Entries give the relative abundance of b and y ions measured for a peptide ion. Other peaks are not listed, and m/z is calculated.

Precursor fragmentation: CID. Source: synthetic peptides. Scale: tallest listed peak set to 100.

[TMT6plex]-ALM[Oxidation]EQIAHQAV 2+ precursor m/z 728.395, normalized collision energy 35
301.207 1 b1
317.182 2 y3
454.241 8 y4
525.278 4 y5
561.327 2 b3
570.308 30 b8++
634.337 100 b9++
638.362 9 y6
669.856 94 b10++
690.369 2 b4
818.428 5 b5
931.512 11 b6
1002.549 26 b7
1139.608 10 b8

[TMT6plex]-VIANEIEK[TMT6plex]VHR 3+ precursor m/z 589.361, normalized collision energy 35
175.119 9 y1
312.178 4 y2
329.239 12 b1
384.756 26 y4++
411.246 4 y3
442.323 7 b2
449.277 4 y5++
505.819 35 y6++
513.360 6 b3
570.340 14 y7++
627.403 9 b4
662.880 8 y9++
678.419 30 b8++
719.422 26 y10++
727.953 51 b9++
756.445 27 b5
768.504 15 y4
796.482 100 b10++
869.529 3 b6
897.547 3 y5
998.572 9 b7
1454.898 2 b9

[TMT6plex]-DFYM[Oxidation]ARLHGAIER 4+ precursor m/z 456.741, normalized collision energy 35
175.119 20 y1
209.126 13 y3++
304.162 27 y2
341.685 13 y6++
345.197 33 b1
390.545 13 y10+++
417.246 80 y3
427.220 40 b8+++
444.900 13 y11+++
446.227 60 b9+++
469.906 40 b10+++
476.278 7 y8++
488.283 27 y4
492.266 80 b2
493.922 40 y12+++
507.601 7 b11+++
511.796 87 y9++
515.255 27 b6++
545.304 100 y5
550.615 20 b12+++
571.797 47 b7++
585.314 60 y10++
640.326 80 b8++
655.329 40 b3
668.837 13 b9++
704.356 27 b10++

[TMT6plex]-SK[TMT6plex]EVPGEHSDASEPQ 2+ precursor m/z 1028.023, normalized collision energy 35
593.348 2 b7++
661.877 3 b8++
674.460 1 b2
705.393 3 b9++
762.907 35 b10++
798.425 17 b11++
803.503 9 b3
841.941 7 b12++
870.359 4 y8
902.571 25 b4
906.462 100 b13++
954.989 6 b14++
1056.645 2 b6
1153.476 13 y11
1185.688 9 b7
1252.544 2 y12
1322.747 4 b8
1409.779 1 b9
1524.806 4 b10
1811.918 5 b13

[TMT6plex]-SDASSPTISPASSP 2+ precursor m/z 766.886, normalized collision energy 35
458.225 15 y5
503.266 2 b3
545.257 46 y6
590.298 3 b4
658.341 2 y7
677.330 12 b5
856.441 7 y9
875.431 2 b7
943.473 2 y10
988.515 100 b8
1075.547 43 b9
1243.637 5 b11
1330.669 7 b12
1417.701 4 b13

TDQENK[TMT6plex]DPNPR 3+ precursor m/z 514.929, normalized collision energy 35
175.119 2 y1
217.082 7 b2
242.137 5 y4++
272.172 14 y2
345.140 4 b3
386.215 3 y3
473.246 25 b6++
474.183 12 b4
478.280 9 y6++
483.267 100 y4
530.759 48 b7++
535.301 22 y7++
579.285 1 b8++
588.226 6 b5
598.294 27 y5
599.823 28 y8++
636.307 13 b9++
663.852 44 y9++
684.833 2 b10++
721.365 6 y10++
1060.511 2 b7